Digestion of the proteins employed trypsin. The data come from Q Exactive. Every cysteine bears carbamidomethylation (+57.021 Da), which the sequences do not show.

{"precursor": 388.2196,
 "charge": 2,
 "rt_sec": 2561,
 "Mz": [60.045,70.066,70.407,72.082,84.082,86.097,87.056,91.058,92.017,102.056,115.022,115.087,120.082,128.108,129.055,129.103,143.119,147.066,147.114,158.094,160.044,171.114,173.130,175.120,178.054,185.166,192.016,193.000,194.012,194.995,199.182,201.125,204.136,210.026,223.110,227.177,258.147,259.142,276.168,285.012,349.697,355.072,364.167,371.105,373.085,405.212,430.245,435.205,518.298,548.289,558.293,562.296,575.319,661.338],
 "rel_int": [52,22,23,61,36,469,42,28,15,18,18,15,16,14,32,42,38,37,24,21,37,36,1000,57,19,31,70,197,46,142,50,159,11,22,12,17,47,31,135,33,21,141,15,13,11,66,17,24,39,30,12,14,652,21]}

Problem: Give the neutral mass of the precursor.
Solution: By the relation M = (m/z − 1.00728) × 2, M is 774.425 Da.

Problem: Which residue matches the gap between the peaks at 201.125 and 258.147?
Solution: A difference of 57.022 is observed; it matches glycine (G), residue mass 57.021.

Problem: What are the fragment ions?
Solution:
* 175.120 = y_1
* 276.168 = y_2
* 405.212 = y_3
* 518.298 = y_4
* 575.319 = y_5
* 201.125 = b_2
* 258.147 = b_3
* 158.094 = y_1-NH3
* 259.142 = y_2-NH3
* 558.293 = y_5-NH3
* 60.045 = a_1
* 173.130 = a_2
* 143.119 = internal-LG-CO
* 171.114 = internal-LG
* 86.097 = immonium L/I
* 102.056 = immonium E

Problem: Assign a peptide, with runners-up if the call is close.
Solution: SLGLETR
Match confidence: high
Also possible: none

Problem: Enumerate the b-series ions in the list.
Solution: b2 and b3.